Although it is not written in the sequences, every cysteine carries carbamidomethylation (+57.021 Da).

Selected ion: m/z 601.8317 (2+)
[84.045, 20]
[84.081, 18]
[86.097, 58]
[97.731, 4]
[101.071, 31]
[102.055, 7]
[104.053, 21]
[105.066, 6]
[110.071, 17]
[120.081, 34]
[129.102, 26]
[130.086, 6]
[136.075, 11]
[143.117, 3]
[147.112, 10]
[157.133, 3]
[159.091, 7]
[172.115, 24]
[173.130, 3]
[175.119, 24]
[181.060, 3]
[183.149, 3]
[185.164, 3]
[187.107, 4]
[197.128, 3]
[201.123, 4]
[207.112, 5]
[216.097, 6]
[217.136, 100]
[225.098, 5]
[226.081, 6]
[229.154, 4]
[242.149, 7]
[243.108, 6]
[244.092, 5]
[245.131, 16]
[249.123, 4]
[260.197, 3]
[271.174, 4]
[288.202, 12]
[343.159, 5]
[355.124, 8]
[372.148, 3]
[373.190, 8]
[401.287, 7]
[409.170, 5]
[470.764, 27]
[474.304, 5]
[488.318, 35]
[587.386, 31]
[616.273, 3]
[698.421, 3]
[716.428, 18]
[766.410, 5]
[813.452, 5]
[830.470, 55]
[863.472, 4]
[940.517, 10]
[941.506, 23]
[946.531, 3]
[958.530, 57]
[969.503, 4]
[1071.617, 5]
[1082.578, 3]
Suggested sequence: MLQNLVSEIR
Probability: 0.99
Precursor mass error: -0.0 ppm
Matched intensity: 60%
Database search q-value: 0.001
Measured neutral mass: 1201.649 Da
Fragment ions: E-H2O immonium (84.045), L/I immonium (86.097), Q immonium (101.071), E immonium (102.055), M immonium (104.053), y1 (175.119), int VS (187.107), a2 (217.136), int LQ (242.149), int QN (243.108), b2 (245.131), y2-NH3 (271.174), y2 (288.202), b3 (373.190), y8-H2O²⁺ (470.764), y6-H2O (698.421), y6 (716.428), y7-NH3 (813.452), y7 (830.470), y8-H2O (940.517), y8-NH3 (941.506), y8 (958.530), y9 (1071.617)

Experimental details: Organism of origin: Mus musculus. Whole brain lysed in RIPA, reduced, alkylated, chloroform/methanol precipitated, LysC/trypsin digested, C18 desalted; nanoLC (nanoACQUITY C18, 180 min gradient) on Q Exactive Plus, data-dependent top-20 HCD, label-free quantification. Sample details: material: whole brain; genotype: microglia-specific Grb2 knockout (Cx3cr1-Cre Grb2 fl/fl); health: hydrocephalus. The sample was digested using trypsin. Spectra were recorded on Q Exactive Plus using HCD fragmentation.